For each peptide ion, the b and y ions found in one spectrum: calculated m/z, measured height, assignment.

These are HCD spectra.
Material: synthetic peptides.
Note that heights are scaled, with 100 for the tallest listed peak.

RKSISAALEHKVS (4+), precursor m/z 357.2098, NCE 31
[
> 106.050 100 <y1>
> 143.105 11 <b2^2>
> 186.621 30 <b3^2>
> 205.118 14 <y2>
> 235.640 34 <y4^2>
> 243.163 13 <b4^2>
> 285.203 63 <b2>
> 286.679 10 <b5^2>
> 300.161 14 <y5^2>
> 322.198 20 <b6^2>
> 333.213 47 <y3>
> 356.703 45 <y6^2>
> 357.716 62 <b7^2>
> 372.235 68 <b3>
> 392.222 74 <y7^2>
> 407.907 13 <b11^3>
> 414.259 9 <b8^2>
> 427.740 36 <y8^2>
> 470.272 77 <y4>
> 471.256 57 <y9^2>
> 485.319 15 <b4>
> 572.352 12 <b5>
> 599.315 44 <y5>
> 611.357 12 <b11^2>
> 643.389 26 <b6>
> 712.399 25 <y6>
> 714.426 43 <b7>
> 783.436 28 <y7>
> 956.552 13 <b9>
]

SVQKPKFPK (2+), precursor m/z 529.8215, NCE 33
[
> 147.113 95 <y1>
> 187.108 46 <b2>
> 244.166 100 <y2>
> 315.166 20 <b3>
> 391.234 33 <y3>
> 436.771 10 <y7^2>
> 443.261 9 <b4>
> 486.305 9 <y8^2>
> 519.329 8 <y4>
> 540.314 7 <b5>
> 616.382 90 <y5>
> 744.477 35 <y6>
> 815.477 32 <b7>
> 872.535 35 <y7>
> 912.530 16 <b8>
]

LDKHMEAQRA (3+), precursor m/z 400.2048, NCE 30
[
> 229.118 6 <b2>
> 246.156 4 <y2>
> 247.640 2 <b4^2>
> 313.160 1 <b5^2>
> 374.215 13 <y3>
> 377.681 4 <b6^2>
> 413.200 4 <b7^2>
> 421.701 100 <y7^2>
> 445.252 41 <y4>
> 485.748 21 <y8^2>
> 494.272 4 <b4>
> 543.261 71 <y9^2>
> 574.294 54 <y5>
> 625.313 1 <b5>
> 705.335 74 <y6>
> 842.394 26 <y7>
]

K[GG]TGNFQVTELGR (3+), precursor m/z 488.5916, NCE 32
[
> 175.119 8 <y1>
> 232.140 8 <y2>
> 288.161 4 <y5^2>
> 331.666 9 <b5^2>
> 344.193 6 <b2>
> 345.224 28 <y3>
> 395.696 3 <b6^2>
> 401.214 3 <b3>
> 474.267 28 <y4>
> 515.257 39 <b4>
> 575.315 100 <y5>
> 662.326 20 <b5>
> 674.383 60 <y6>
> 790.384 20 <b6>
> 802.442 4 <y7>
> 889.453 2 <b7>
]